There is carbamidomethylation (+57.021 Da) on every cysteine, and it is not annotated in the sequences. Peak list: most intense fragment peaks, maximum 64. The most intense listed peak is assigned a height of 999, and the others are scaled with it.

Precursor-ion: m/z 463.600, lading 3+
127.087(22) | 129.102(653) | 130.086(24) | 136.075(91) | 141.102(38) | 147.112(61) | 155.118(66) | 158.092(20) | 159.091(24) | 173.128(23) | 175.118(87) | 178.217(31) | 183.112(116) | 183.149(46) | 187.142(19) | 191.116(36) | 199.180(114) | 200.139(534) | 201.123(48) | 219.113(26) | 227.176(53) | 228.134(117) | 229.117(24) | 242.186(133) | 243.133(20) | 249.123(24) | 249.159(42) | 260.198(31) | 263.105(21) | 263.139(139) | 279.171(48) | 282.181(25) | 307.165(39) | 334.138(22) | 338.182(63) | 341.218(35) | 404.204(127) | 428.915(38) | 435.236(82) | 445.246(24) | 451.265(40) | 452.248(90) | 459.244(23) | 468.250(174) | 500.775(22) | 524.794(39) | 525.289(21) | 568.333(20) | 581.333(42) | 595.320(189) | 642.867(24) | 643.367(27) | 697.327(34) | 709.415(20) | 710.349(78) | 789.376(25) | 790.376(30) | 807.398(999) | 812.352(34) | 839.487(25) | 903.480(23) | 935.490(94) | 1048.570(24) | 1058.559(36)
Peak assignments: 136.075 imm Y; 158.092 y1-NH3; 173.128 SL-CO internal; 175.118 y1; 183.112 SL-H2O internal; 199.180 LI-CO internal; 200.139 a2; 201.123 SL internal; 227.176 LI internal; 228.134 b2; 242.186 LK internal; 338.182 y2; 341.218 b3; 404.204 y7++; 451.265 y3; 459.244 y8-H2O++; 468.250 y8++; 524.794 y9++; 581.333 y10++; 595.320 y5; 710.349 y6; 790.376 y7-NH3; 807.398 y7; 935.490 y8; 1048.570 y9
Likeliest peptide: NLILKPDGSLYR, probability 99%
Elemental formula: C63H105N17O18
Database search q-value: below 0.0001
From protein: Regulator of G-protein signaling 9 (RGS9, O75916)
Position in protein: 91-102
Precursor neutral mass: 1387.778 Da
Stretches of unproven order: N1-L2, G8-S9

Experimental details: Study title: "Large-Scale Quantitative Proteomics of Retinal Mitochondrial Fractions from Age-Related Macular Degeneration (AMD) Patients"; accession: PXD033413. Taxon: Homo sapiens. Experimental condition: material: retinal pigment epithelium, organelle-enriched fraction; clinical group: no AMD (Minnesota Grading System stage 1). Proteins were cut into peptides with trypsin. The mass spectrometer was Orbitrap Fusion Lumos.